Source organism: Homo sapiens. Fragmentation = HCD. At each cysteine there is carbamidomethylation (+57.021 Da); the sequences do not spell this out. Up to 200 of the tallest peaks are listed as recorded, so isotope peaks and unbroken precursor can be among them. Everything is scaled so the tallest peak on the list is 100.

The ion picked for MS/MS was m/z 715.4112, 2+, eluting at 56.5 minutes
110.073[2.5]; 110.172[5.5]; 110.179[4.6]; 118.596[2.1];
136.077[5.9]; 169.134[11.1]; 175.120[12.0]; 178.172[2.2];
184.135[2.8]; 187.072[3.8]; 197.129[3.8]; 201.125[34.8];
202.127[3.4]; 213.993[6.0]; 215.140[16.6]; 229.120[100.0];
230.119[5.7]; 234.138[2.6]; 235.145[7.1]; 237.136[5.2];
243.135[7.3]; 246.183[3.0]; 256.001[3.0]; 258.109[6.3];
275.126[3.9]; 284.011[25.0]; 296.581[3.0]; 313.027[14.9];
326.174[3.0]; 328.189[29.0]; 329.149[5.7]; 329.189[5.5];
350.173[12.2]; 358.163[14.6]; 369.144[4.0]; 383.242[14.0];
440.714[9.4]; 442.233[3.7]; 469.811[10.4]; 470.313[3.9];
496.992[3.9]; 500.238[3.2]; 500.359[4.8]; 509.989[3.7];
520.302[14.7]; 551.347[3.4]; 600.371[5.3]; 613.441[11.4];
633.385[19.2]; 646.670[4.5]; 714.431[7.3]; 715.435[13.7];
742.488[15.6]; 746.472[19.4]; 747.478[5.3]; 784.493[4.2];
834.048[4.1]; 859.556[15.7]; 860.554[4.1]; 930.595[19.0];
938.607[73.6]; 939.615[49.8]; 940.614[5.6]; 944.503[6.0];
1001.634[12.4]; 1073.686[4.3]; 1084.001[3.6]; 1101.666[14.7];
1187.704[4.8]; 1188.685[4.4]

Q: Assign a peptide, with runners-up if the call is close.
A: LEDAAALIIHHVK - 90%

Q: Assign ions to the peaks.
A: 110.073 -> imm(H), 215.140 -> a2, 243.135 -> b2, 246.183 -> y2, 258.109 -> int(DAA), 329.149 -> int(DAAA), 358.163 -> b3, 383.242 -> y3, 500.238 -> b5, 520.302 -> y4, 633.385 -> y5, 746.472 -> y6, 747.478 -> y6 isotope, 859.556 -> y7, 860.554 -> y7 isotope, 930.595 -> y8, 1001.634 -> y9, 1187.704 -> y11

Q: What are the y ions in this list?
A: y2, y3, y4, y5, y6, y7, y8, y9 and y11.

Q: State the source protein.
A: Paired amphipathic helix protein Sin3a (SIN3A, Q96ST3), residues 787 to 799.

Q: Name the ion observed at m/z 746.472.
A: It is y6 at m/z 746.472: the last 6 residues (IIHHVK), charge 1+.

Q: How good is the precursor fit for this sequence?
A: By calculation the m/z is 715.4117, which means an error of -0.7 ppm.